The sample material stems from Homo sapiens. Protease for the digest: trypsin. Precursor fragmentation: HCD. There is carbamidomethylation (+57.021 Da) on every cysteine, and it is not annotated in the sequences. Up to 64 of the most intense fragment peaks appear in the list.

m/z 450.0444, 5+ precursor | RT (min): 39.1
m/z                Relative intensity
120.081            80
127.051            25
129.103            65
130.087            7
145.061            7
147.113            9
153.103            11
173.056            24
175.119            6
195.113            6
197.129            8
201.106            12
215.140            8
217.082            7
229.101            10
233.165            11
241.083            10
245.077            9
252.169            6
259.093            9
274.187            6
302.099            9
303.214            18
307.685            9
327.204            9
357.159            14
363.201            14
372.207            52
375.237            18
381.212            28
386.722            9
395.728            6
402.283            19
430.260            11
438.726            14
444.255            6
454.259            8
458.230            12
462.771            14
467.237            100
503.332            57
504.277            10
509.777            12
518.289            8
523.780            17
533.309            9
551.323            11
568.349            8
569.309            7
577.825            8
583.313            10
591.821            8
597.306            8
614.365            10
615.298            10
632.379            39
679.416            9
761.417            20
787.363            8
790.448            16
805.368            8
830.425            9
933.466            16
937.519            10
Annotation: {"120.081": "imm F", "129.103": "y1-H2O", "130.087": "y1-NH3", "145.061": "int(GD-CO)", "147.113": "y1", "173.056": "int(GD)", "201.106": "int(PM-CO)", "215.140": "a2", "217.082": "int(DE-CO)", "229.101": "int(PM)", "241.083": "int(EE-H2O)", "245.077": "int(DE)", "252.169": "y4++", "259.093": "int(EE)", "302.099": "int(GDE)", "303.214": "y2", "307.685": "y5-H2O++", "327.204": "int(KPT)", "357.159": "int(PMQ)", "372.207": "y6-H2O++", "381.212": "y6++", "402.283": "y3", "438.726": "y7++", "454.259": "b8-H2O++", "458.230": "y8-H2O++", "467.237": "y8++", "503.332": "y4", "518.289": "b9-H2O++", "523.780": "y9++", "551.323": "b5-H2O", "591.821": "b10-H2O++", "614.365": "y5-H2O", "632.379": "y5", "679.416": "b6-H2O", "761.417": "y6", "830.425": "y14-H2O++", "933.466": "y8"}
Top hit: ELKPTKPMQFLGDEETVRK (0.99)
Calculated mass: 2245.1777 Da
Intensity explained: 73%
Organism: Homo sapiens
Measured neutral mass: 2245.186 Da
Residues whose order the peaks leave open: E1-F10